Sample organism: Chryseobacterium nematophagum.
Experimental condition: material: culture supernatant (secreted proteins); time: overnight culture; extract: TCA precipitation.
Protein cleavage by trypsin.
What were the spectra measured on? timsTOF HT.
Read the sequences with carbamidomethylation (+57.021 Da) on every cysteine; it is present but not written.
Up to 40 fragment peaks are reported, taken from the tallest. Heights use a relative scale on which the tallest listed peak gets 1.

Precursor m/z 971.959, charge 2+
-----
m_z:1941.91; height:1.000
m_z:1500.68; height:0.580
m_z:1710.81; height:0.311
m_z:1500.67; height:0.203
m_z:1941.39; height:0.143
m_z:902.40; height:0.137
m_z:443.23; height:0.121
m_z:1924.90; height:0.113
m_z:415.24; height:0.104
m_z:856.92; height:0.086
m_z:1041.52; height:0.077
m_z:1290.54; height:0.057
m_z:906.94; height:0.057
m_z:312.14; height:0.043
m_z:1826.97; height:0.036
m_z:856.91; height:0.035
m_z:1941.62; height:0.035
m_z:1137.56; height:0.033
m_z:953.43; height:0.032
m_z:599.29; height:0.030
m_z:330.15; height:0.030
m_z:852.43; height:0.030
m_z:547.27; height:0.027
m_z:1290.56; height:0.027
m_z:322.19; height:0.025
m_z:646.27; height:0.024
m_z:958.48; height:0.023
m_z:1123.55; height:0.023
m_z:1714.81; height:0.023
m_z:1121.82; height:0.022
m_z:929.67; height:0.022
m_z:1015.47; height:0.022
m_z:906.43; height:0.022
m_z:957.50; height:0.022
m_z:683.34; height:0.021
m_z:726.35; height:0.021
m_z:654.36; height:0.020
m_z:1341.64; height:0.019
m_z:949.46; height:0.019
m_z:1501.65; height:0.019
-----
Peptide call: MTPIPICDIPEEWREG (prob. 99%)
Mods: only the fixed ones
Molecular formula: C85H131N21O27S2
Theoretical neutral mass: 1941.8965 Da
Explained intensity: 42%
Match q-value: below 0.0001
From protein: NH(3)-dependent NAD(+) synthetase (nadE, A0A3M7L9J0)
Stretches of unproven order: P5-I6, C7-D8, P10-E12, W13-G16
Identified fragments: 547.27 (y4+), 902.40 (y7+), 1015.47 (y8+), 1290.54 (y10+), 1500.68 (y12+), 1710.81 (y14+), 906.43 (y15++), 330.15 (b3+), 443.23 (b4+), 1041.52 (b9+), 312.14 (b3-H2O+), 415.24 (a4+), 599.29 (int PICDI)